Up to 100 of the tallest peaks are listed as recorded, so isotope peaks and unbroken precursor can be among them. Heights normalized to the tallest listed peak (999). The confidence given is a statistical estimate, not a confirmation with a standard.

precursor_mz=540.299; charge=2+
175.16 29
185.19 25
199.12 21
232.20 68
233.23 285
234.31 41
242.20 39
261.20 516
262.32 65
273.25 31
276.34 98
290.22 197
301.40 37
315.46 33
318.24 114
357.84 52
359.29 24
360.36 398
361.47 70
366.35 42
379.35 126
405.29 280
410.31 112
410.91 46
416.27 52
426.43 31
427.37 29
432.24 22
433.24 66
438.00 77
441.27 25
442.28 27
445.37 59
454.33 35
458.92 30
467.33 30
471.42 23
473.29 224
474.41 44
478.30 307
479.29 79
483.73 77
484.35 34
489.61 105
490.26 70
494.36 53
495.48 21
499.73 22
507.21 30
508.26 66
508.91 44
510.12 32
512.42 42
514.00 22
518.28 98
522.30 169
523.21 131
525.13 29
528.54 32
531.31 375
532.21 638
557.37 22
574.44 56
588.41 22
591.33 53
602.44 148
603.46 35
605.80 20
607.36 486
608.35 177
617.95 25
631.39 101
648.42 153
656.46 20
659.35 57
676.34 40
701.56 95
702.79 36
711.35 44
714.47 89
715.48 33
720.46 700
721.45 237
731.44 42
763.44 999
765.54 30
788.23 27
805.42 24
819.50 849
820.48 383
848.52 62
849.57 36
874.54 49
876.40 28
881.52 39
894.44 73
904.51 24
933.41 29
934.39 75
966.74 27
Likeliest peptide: IFVLEVM[Oxidation]GR (secure, 99%)
Modified residues: oxidation on M7
Chemical formula: C49H82N12O13S
Calculated mass: 1078.5845 Da
Cleavages seen: 7 of 8
Measured neutral mass: 1078.583 Da
Residues the ladder does not order: I1-F2
Ion assignments: [(175.16, "y1"), (232.20, "y2"), (379.35, "y3"), (478.30, "y4"), (607.36, "y5"), (720.46, "y6"), (819.50, "y7"), (410.31, "y7(2+)"), (261.20, "b2"), (360.36, "b3"), (473.29, "b4"), (602.44, "b5"), (701.56, "b6"), (848.52, "b7"), (233.23, "a2"), (531.31, "precursor-H2O(2+)"), (532.21, "precursor-NH3(2+)"), (361.47, "b3 iso1"), (474.41, "b4 iso1"), (479.29, "y4 iso1"), (603.46, "b5 iso1"), (608.35, "y5 iso1"), (721.45, "y6 iso1"), (820.48, "y7 iso1"), (849.57, "b7 iso1")]

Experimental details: Organisms in this study: Bathymodiolus thermophilus and Bathymodiolus azoricus. The digesting enzyme was trypsin. Low-resolution MS/MS; allow 0.5 m/z on fragment masses.